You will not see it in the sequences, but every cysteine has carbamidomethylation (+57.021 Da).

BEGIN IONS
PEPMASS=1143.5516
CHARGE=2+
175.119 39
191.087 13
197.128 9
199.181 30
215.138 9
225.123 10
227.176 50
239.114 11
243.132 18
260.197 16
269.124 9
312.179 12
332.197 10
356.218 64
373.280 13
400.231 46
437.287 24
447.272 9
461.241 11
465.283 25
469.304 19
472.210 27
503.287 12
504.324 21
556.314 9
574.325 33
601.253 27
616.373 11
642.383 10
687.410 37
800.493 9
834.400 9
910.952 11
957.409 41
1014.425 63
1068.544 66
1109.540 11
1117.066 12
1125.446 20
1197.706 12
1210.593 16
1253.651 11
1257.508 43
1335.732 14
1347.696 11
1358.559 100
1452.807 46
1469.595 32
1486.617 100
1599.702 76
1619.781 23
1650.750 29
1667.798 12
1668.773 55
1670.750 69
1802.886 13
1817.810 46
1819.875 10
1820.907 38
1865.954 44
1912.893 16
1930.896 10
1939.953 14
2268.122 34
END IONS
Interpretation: LLELFALQTDQGPCVECHR (confident)
PTMs: only the fixed ones; Precursor mass error: -2.0 ppm; Source protein: ANTAR domain protein (SRIMR7_02745, A0ABY3YSZ8); Measured neutral mass: 2285.089 Da
What each peak is: y1 = 175.119; a2 = 199.181; b2 = 227.176; y2 = 312.179; internal LFA = 332.197; b3 = 356.218; internal ELFA = 461.241; b4 = 469.304; y3 = 472.210; internal LELF = 503.287; y4 = 601.253; b5 = 616.373; b6 = 687.410; b7 = 800.493; y7 = 957.409; y8 = 1014.425; y10 = 1257.508; y11 = 1358.559; y12-17 = 1469.595; y12 = 1486.617; y13 = 1599.702; y14 = 1670.750; y15 = 1817.810; y16-18 = 1912.893; y16 = 1930.896

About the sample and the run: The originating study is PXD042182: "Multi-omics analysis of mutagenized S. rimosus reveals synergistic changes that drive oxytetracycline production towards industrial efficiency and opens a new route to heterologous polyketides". Organism of origin: Streptomyces rimosus subsp. rimosus. Sample conditions: material: cells. The protease here was trypsin. Mass spectrometer used: Q Exactive HF. Note that fragments of known charge are reported as if singly charged.